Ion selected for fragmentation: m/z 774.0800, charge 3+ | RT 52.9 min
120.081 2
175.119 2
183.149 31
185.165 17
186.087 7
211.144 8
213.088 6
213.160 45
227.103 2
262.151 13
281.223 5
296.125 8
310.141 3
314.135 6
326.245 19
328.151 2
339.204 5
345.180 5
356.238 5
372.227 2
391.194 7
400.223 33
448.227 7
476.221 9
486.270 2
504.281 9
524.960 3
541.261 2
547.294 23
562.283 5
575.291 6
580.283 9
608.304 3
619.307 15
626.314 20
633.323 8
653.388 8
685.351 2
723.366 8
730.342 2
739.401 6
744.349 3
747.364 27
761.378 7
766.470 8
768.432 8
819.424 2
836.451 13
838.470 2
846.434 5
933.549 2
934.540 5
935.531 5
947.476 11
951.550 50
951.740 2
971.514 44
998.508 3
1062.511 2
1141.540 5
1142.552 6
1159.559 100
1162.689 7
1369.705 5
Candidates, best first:
1. VLLPETLGQPLPDTVQDLESR (prob. 90%)
Mods: none
Calculated monoisotopic mass: 2319.2322 Da
Precursor mass error: -6.0 ppm
Intensity explained: 67%
Cleavages seen: 15 of 20
Taxon: Homo sapiens
Neutral mass: 2319.218 Da
Order not shown by the fragments: V1-L2, P4-T6, G8-Q9, P10-L11
Assignments: 175.119 [y1]; 262.151 [y2]; 391.194 [y3]; 504.281 [y4]; 619.307 [y5]; 747.364 [y6]; 846.434 [y7]; 947.476 [y8]; 1062.511 [y9]; 1159.559 [y10]; 580.283 [y10++]; 1369.705 [y12]; 685.351 [y12++]; 213.160 [b2]; 326.245 [b3]; 653.388 [b6]; 766.470 [b7]; 951.550 [b9]; 486.270 [y4-H2O]; 730.342 [y6-NH3]; 1141.540 [y10-H2O]; 933.549 [b9-H2O]; 185.165 [a2]; 183.149 [internal LP-CO]; 186.087 [internal GQ]; 211.144 [internal LP]; 213.088 [internal PD]; 227.103 [internal PE]; 296.125 [internal PDT-H2O]; 310.141 [internal PET-H2O]; 314.135 [internal PDT]; 328.151 [internal PET]; 339.204 [internal QPL]; 541.261 [internal PDTVQ]; 626.314 [internal PETLGQ]; 1142.552 [y10-H2O isotope]

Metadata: The sample is from Homo sapiens. Fragmentation by HCD.